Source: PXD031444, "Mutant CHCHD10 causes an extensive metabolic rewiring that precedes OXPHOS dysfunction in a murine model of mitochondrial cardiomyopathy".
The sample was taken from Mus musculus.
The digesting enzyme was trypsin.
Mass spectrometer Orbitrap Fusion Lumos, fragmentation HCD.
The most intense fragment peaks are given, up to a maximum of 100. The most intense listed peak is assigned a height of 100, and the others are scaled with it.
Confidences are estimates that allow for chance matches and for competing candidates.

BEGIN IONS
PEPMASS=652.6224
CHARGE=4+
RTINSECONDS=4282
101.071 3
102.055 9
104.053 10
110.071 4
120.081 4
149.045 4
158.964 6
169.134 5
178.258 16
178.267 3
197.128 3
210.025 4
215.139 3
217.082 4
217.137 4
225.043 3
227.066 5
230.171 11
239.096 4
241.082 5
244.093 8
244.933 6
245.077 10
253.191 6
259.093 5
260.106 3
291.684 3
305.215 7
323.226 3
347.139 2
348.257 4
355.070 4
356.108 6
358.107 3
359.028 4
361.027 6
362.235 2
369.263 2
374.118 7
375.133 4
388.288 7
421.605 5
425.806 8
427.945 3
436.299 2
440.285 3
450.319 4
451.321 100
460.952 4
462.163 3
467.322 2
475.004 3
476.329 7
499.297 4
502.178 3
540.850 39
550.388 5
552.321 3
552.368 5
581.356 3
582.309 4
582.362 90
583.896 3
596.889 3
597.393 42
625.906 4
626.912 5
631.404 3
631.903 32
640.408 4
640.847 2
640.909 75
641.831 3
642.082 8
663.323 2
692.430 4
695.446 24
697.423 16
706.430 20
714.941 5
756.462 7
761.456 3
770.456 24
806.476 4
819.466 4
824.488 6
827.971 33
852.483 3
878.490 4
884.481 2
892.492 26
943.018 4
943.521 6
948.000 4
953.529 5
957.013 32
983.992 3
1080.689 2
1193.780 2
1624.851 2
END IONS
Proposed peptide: [+304.2071]-K[+304.2071]LTELSMQDEELMK[+304.2071]
Probability correct: 0.99
Competing matches: n/a
Precursor mass error: +4.7 ppm
Share of listed intensity explained: 75%
From protein: Mitochondrial import inner membrane translocase subunit Tim10 (Timm10, P62073)
Location: 68-81
Protein's organism: Mus musculus
Assigned peaks: y1 451.32, y2 582.36, b6 2+ 640.91, b5 2+ 597.39, b4 2+ 540.85, b9 2+ 827.97, b11 2+ 957.01, b6-H2O 2+ 631.90, b10 2+ 892.49, y3 695.45, b8 2+ 770.46, b7 2+ 706.43, b7-H2O 2+ 697.42, imm M 104.05, DE internal 245.08, imm E 102.06, b2 2+ 425.81, QD internal 244.09, whole tag 305.22, b3 2+ 476.33, DEE internal 374.12, y4 824.49, DEE-H2O internal 356.11, EE-H2O internal 241.08, DE-H2O internal 227.07, EE internal 259.09, y5 953.53, b9-NH3 2+ 819.47, MQD internal 375.13, DE-CO internal 217.08, y4-H2O 806.48, b11-H2O 2+ 948.00, MQ internal 260.11, y2 2+ 291.68, imm Q 101.07, b8-H2O 2+ 761.46, QDEE internal 502.18, LT-H2O internal 197.13, LT internal 215.14, SMQD internal 462.16, b1 2+ 369.26, b4 1080.69, b3-H2O 2+ 467.32, SMQ internal 347.14, b5 1193.78